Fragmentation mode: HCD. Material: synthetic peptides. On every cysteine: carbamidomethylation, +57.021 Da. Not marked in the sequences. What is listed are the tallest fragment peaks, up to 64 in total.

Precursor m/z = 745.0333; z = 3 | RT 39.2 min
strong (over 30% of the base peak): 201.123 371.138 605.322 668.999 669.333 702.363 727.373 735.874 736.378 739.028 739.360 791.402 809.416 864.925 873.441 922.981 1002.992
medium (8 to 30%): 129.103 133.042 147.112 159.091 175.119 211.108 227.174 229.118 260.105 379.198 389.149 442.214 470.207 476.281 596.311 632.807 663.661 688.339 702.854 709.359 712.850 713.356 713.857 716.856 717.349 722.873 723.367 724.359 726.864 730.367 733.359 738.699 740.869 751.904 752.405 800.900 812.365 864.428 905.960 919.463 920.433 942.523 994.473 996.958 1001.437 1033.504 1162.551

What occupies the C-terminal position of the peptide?
Residue: arginine (R).

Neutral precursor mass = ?
Computed: 2232.078 Da. Method: (m/z − 1.00728) × 3.

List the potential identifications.
* EVCVQDVKLENQWETSIR	99%

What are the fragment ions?
mz,ion
133.042,Imm-C(cam)
159.091,Imm-W
175.119,y1
201.123,a2
211.108,b2-H2O
229.118,b2
260.105,int(VC)
371.138,b3-H2O
389.149,b3
470.207,b4-H2O
476.281,y4
605.322,y5
668.999,y16+++
669.333,y16+++ isotope
702.363,y11++
712.850,b12-H2O++
713.356,b12-H2O++ isotope
713.857,b12-H2O++ 2nd isotope
739.028,precursor-H2O+++
739.360,precursor-NH3+++
751.904,y12++
752.405,y12++ isotope
791.402,y6
800.900,y13-NH3++
809.416,y13++
812.365,b7-H2O
864.428,y14-H2O++
864.925,y14-NH3++
873.441,y14++
919.463,y7
922.981,y15++
994.473,y16-NH3++
1002.992,y16++
1033.504,y8
1162.551,y9